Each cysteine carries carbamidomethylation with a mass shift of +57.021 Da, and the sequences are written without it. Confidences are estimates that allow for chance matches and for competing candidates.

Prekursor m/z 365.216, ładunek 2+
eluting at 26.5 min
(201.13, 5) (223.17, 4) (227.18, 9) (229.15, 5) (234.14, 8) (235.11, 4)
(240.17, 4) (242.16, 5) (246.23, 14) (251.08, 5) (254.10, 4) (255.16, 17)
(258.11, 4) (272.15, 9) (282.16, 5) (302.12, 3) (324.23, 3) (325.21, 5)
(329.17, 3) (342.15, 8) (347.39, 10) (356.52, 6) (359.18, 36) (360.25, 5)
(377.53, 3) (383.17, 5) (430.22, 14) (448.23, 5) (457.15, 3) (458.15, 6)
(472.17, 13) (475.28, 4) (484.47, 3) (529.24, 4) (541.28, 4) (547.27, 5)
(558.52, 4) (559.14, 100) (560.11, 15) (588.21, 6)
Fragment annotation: y2+ 246.23; y3+ 359.18; b2+ 201.13; b3+ 272.15; y2-NH3+ 229.15; b3-H2O+ 254.10; b3-NH3+ 255.16; y3+ isotope 360.25
Candidate: EAAVLAR (prob. 65%); else EAAVIAR (prob. 15%)
The I/L forms fit the peaks equally well.
Measured neutral mass: 728.417 Da

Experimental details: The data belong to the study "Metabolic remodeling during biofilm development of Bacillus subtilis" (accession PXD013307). Sample from Bacillus subtilis subsp. subtilis NCIB 3610 = ATCC 6051 = DSM 10. The sample: strain: NCIB 3610; material: pellicle biofilm cells; time: 28 h. The protease here was trypsin. Acquired with HCD fragmentation. Fragments were measured at unit resolution, so match them within 0.5 m/z.